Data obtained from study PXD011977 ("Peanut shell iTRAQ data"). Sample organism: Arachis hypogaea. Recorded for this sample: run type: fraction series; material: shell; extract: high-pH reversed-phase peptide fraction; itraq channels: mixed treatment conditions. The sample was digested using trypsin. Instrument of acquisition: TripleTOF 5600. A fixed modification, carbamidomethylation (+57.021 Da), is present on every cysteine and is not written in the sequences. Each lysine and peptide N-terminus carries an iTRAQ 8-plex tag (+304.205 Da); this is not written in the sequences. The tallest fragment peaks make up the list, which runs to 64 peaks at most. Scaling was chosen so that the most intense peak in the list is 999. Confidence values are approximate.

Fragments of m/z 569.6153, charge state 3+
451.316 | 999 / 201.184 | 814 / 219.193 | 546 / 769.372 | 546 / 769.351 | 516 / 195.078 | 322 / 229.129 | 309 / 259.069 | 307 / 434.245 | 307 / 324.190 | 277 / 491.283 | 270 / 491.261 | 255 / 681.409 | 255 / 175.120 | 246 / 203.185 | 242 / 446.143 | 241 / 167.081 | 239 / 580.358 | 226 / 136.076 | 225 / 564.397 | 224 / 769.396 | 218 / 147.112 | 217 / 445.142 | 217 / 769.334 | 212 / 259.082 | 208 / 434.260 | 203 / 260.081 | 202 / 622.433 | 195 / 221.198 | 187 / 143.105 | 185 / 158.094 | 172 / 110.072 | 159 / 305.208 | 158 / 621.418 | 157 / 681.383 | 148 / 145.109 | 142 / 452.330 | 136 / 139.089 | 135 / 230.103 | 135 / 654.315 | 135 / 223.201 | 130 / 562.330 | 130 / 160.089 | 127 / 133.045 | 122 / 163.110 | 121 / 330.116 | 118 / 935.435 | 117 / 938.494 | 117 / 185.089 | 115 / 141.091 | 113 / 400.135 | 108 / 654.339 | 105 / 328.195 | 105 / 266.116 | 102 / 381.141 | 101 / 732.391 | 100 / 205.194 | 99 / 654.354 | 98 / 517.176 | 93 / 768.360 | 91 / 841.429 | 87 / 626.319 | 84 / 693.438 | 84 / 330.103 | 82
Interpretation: EGYDPCTEK (very high, 99%)
Chemical formula: C59[13C]14H115N17[15N]2O25S
Calculated mass: 1705.8443 Da
Cleavage: one end was not made by the enzyme
Order not fixed by the main ion series: none
Peak assignments:
136.08  Imm-Y
434.26  b1
451.32  y1
491.28  b2
580.36  y2
654.34  b3
681.41  y3
769.37  b4
841.43  y4
938.49  y5